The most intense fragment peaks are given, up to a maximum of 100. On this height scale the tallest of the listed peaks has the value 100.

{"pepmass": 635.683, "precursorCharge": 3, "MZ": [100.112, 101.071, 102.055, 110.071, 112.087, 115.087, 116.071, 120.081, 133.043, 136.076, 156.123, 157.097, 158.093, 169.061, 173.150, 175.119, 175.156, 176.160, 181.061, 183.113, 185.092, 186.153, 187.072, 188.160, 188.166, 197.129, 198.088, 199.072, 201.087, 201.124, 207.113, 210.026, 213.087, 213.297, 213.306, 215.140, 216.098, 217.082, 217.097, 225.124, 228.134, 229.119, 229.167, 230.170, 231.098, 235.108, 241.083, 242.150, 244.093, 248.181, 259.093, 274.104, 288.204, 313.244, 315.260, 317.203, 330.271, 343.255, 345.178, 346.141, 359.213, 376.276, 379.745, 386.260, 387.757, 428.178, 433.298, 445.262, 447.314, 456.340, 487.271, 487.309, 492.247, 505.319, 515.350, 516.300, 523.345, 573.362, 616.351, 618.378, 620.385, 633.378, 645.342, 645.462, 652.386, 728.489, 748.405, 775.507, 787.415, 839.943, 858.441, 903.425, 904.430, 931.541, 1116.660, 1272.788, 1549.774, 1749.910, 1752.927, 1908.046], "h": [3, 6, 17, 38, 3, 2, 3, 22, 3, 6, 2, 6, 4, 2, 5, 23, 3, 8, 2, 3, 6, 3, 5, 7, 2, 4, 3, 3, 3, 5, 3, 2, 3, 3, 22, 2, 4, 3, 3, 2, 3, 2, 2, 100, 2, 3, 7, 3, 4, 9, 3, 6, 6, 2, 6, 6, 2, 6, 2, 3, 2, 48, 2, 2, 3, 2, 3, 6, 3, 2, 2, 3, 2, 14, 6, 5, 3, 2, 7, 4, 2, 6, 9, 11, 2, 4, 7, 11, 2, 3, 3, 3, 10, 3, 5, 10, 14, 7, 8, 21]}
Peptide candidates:
  [TMT6plex]-SQAEEEIDEIRK[TMT6plex] (confidence 90%)
Molecular formula: C75[13C]8H139N19[15N]2O29; Explained intensity: 32%; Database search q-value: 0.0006; Source protein: FK506-binding protein 15 (FKBP15, Q5T1M5); Residues: 755-766; Protein's organism: Homo sapiens; Order not shown by the fragments: I7-D8, I10-R11
Assigned peaks: 376.276 -> y1, 645.462 -> y3, 387.757 -> y4 2+, 317.203 -> b1, 445.262 -> b2, 516.300 -> b3, 645.342 -> b4, 903.425 -> b6, 515.350 -> y2-NH3, 101.071 -> imm(Q), 102.055 -> imm(E), 112.087 -> imm(R-NH3), 230.170 -> intact tag

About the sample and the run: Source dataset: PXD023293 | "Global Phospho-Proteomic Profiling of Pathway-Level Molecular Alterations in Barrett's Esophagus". Species of origin: Homo sapiens. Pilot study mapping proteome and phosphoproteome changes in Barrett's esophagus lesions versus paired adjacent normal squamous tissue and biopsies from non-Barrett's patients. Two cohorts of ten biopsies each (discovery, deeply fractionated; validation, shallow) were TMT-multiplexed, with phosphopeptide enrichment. Sample conditions: material: esophageal biopsy; multiplexed: Barrett's esophagus, paired adjacent normal and non-Barrett's control biopsies. The sample was digested using trypsin. MS/MS acquired on Q Exactive HF-X. The software merged each recognised isotope cluster into one peak at charge 1.